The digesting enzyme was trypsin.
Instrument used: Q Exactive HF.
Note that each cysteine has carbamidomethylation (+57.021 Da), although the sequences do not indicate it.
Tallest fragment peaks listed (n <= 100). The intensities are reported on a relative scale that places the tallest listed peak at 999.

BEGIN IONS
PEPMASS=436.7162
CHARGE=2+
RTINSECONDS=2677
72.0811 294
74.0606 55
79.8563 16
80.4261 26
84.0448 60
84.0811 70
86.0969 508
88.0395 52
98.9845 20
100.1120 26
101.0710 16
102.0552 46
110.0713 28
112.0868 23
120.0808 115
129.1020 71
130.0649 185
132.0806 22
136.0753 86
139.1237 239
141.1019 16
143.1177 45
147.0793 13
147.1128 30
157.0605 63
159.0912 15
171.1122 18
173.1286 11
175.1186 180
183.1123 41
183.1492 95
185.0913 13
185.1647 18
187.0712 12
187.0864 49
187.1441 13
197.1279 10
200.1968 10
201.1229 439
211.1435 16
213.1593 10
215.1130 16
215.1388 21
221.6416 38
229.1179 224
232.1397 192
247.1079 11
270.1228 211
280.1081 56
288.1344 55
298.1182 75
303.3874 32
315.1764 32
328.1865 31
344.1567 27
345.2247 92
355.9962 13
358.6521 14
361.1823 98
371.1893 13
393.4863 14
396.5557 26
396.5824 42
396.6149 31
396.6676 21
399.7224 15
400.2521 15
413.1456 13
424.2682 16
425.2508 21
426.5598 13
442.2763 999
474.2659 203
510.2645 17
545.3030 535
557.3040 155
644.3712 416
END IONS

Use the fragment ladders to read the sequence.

Precursor m/z 436.7162, charge 2+, neutral mass 871.418 Da.

y ladder (C-terminus first), start = water + proton (19.018):
y1 175.1186: +156.1008 = R
y2 232.1397: +57.0211 = G
y3 345.2247: +113.0850 = L/I
y4 442.2763: +97.0516 = P
y5 557.3040: +115.0277 = D
From the last y ion up to MH+: 315.12 = a gap that fits E + W (order open)

Result: [gap 315.12]DPLGR, incomplete where a mass is shown. Mass does not tell L from I, so L stands for either.

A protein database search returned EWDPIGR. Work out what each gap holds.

- EW: calculated 315.122, observed 315.12
The peptide's calculated mass is 871.419 Da.

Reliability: 0.98
Fragment assignments:
immonium E-H2O 84.0448
immonium L/I 86.0969
immonium D 88.0395
a1 102.0552
immonium R-NH3 112.0868
immonium W 159.0912
y1 175.1186
y2-NH3 215.1130
y4²⁺ 221.6416
y2 232.1397
a2 288.1344
b2-H2O 298.1182
y3 345.2247
b3-H2O 413.1456
y4-H2O 424.2682
y4-NH3 425.2508
y4 442.2763
y5 557.3040
Likely interfering peptide: DLVALGER/2 at m/z 436.75, with b2 229.1179, b3 328.1865, y3 361.1823, y4 474.2659, y5 545.3030, y6 644.3712